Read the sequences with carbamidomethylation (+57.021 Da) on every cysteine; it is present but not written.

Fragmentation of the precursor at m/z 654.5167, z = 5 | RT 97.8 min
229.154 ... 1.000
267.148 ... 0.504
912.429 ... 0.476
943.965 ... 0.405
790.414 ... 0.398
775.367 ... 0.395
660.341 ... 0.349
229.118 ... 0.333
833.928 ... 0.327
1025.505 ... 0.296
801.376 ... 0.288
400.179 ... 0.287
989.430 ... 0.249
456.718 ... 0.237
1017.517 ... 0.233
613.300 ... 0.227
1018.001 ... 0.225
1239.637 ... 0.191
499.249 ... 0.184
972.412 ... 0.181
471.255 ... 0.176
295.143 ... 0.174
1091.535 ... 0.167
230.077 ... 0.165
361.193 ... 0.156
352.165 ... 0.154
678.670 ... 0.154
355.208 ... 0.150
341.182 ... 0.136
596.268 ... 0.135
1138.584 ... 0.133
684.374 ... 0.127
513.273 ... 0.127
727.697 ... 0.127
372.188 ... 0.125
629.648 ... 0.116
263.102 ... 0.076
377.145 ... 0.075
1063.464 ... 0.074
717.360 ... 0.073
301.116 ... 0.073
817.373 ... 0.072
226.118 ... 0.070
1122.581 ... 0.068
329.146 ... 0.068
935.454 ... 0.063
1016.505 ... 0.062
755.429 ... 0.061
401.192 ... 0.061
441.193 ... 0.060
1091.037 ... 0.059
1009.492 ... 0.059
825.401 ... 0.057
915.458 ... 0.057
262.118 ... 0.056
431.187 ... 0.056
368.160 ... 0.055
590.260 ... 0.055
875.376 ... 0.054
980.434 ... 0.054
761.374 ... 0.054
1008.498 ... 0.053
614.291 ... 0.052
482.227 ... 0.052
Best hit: VEGNVNFDNVFFGYSPDKTIIHDFSAHAK (prob. 99%)
Modifications: none; Formula: C150H214N38O45; Calculated mass: 3267.5625 Da; Precursor mass error: -4.7 ppm; Matched intensity: 74%; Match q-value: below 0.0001; Protein match: ABC transporter ATP-binding protein (IGS65_003580, A0AAX1K4F0); Taxon: Streptococcus mutans
Labelled peaks:
355.21 y3
513.27 y5
660.34 y6
775.37 y7
912.43 y8
456.72 y8^2
1025.51 y9
1138.58 y10
1239.64 y11
684.37 y12^2
790.41 y14^2
833.93 y15^2
915.46 y16^2
943.97 y17^2
629.65 y17^3
1017.52 y18^2
678.67 y18^3
1091.04 y19^2
727.70 y19^3
229.12 b2
400.18 b4
499.25 b5
613.30 b6
875.38 b8
989.43 b9
1008.50 y9-NH3
825.40 y15-NH3^2
935.45 y17-NH3^2
482.23 b5-NH3
596.27 b6-NH3
972.41 b9-NH3
372.19 a4
471.26 a5
230.08 int DN
262.12 int NF
263.10 int FD
267.15 int FF-CO
295.14 int FF
301.12 int EGN
329.15 int DNV
341.18 int PDK
352.17 int FFG
368.16 int FGY
377.15 int NFD

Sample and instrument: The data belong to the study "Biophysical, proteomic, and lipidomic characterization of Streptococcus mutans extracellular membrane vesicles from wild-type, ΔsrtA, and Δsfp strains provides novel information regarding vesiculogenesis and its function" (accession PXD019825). The sample was taken from Streptococcus mutans serotype C. Sample details: material: cytoplasmic membrane; medium: Terleckyj defined medium; genotype: srtA deletion. Enzyme used for proteolysis: trypsin. Data acquired on Q Exactive HF.